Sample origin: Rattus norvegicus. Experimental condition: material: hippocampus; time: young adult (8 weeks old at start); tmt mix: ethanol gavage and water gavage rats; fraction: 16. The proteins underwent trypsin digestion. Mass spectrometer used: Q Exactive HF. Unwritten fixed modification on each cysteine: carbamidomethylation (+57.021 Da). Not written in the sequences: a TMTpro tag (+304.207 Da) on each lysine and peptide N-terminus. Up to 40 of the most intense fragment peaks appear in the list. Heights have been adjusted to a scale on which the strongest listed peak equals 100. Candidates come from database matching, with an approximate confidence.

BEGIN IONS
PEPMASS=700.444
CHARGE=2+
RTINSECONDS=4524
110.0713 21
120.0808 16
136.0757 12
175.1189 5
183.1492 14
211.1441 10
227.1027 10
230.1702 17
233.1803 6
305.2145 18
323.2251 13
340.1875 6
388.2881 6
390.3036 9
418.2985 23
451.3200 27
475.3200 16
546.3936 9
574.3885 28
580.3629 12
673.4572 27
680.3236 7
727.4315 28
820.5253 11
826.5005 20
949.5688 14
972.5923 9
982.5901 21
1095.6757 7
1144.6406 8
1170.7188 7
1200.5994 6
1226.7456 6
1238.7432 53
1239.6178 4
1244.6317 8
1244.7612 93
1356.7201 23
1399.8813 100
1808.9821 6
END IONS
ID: LGVVFEK, 0.99
Formula: C54[13C]14H112N10[15N]4O16 | Calculated monoisotopic mass: 1398.8732 Da | Share of listed intensity explained: 52% | Bonds covered: 6 of 6 | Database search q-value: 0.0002 | Organism: Rattus norvegicus | Measured neutral mass: 1398.873 Da | Stretches of unproven order: none
Fragment ions:
120.0808,imm. F
305.2145,tag ion
390.3036,a1
418.2985,b1
451.3200,y1
475.3200,b2
546.3936,a3
574.3885,b3
580.3629,y2
673.4572,b4
727.4315,y3
820.5253,b5
826.5005,y4
949.5688,b6
982.5901,y6
1399.8813,precursor